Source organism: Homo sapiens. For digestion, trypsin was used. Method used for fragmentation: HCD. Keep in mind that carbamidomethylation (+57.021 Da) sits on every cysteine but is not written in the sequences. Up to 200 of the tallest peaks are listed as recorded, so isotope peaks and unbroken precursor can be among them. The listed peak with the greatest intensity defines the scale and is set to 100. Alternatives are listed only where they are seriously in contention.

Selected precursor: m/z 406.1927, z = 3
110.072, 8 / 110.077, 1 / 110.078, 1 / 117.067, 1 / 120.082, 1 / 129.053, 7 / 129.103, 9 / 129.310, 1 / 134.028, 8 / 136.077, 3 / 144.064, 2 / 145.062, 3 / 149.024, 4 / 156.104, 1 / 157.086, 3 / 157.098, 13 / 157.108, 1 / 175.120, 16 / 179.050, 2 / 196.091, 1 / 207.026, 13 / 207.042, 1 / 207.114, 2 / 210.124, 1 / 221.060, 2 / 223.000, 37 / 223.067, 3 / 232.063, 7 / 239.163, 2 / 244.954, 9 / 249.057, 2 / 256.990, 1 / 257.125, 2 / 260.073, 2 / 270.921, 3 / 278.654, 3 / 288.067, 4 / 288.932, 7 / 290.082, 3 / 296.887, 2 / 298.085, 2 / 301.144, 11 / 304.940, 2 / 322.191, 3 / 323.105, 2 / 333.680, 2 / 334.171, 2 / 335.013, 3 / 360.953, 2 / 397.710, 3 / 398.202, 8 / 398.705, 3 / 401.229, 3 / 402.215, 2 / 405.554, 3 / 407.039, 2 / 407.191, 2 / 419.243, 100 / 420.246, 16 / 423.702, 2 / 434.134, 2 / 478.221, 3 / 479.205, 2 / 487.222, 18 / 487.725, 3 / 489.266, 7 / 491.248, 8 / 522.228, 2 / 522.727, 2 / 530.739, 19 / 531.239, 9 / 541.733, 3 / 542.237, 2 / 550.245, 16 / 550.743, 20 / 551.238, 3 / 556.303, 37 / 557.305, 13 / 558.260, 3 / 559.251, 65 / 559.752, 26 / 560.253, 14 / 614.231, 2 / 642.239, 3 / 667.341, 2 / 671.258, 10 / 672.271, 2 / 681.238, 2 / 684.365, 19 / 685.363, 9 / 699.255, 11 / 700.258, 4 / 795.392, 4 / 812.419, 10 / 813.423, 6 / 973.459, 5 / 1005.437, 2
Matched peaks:
y1 +R	175.120
y2 +F	322.191
y3 +P	419.243
y3++	210.124
y4 +H	556.303
y4++	278.654
y5 +Q	684.365
y7++ +CQ(deam)	487.222
y8++ +S	530.739
y9++ +G	559.251
b2 +VG	157.098
y1-H2O	157.108
y3-H2O	401.229
y3-NH3	402.215
y5-NH3	667.341
y5-NH3++	334.171
y8-NH3++	522.228
y9-H2O++	550.245
a2	129.103
int(GS-CO)	117.067
int(GS)	145.062
int(CQ(deam))	290.082
int(GSCQ(deam))	434.134
H immonium	110.072
F immonium	120.082
y3 13C	420.246
y7++ 13C	487.725
y8-NH3++ 13C	522.727
y8++ 13C	531.239
y9-H2O++ 13C	550.743
y4 13C	557.305
y9++ 13C	559.752
y9++ 13C2	560.253
y5 13C	685.363
Possible peptides:
  VGSCQ(deam)QHPFR (98%)
Modifications: deamidation on Q5; Chemical formula: C51H77N17O16S; Calculated mass: 1215.5455 Da; Mass error: +8.8 ppm; From protein: Translin-associated factor X-interacting protein 1 (TSNAXIP1, Q2TAA8); Order taken from the database: C4-Q5